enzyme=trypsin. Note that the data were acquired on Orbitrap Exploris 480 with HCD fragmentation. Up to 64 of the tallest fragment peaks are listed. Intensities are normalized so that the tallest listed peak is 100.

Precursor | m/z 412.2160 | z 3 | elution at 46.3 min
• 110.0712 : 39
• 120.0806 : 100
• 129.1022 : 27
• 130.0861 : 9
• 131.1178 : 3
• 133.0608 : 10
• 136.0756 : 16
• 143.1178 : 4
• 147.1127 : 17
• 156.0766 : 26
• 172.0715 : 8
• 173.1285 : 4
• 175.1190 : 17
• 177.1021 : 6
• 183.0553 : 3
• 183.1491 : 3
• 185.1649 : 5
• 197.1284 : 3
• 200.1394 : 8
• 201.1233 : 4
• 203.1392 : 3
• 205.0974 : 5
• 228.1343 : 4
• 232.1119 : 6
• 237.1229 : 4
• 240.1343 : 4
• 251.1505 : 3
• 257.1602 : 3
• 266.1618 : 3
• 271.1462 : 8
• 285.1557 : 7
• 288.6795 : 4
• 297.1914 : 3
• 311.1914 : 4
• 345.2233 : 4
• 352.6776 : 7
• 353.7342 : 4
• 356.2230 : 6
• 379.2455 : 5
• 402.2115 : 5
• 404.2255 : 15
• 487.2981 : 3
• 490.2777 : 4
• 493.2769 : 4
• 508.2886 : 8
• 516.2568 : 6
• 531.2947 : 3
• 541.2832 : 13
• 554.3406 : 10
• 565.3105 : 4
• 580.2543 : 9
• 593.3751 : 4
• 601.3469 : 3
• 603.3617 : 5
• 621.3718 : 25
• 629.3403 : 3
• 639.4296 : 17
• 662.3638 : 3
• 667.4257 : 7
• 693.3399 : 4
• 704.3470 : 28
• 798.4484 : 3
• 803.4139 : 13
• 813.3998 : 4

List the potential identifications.
1. FGNIVYHGATR, 99%

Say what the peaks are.
120.08 imm(F), 110.07 imm(H), 704.35 y6, 175.12 y1, 136.08 imm(Y), 404.23 y4, 541.28 y5, 803.41 y7, 271.15 y5^2, 172.07 int GN, 200.14 int NI-CO, 285.16 int GNI, 352.68 y6^2, 177.10 a2, 205.10 b2, 402.21 y7^2, 228.13 int NI, 813.40 b7-H2O, 531.29 b5

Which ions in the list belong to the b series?
b2 and b5.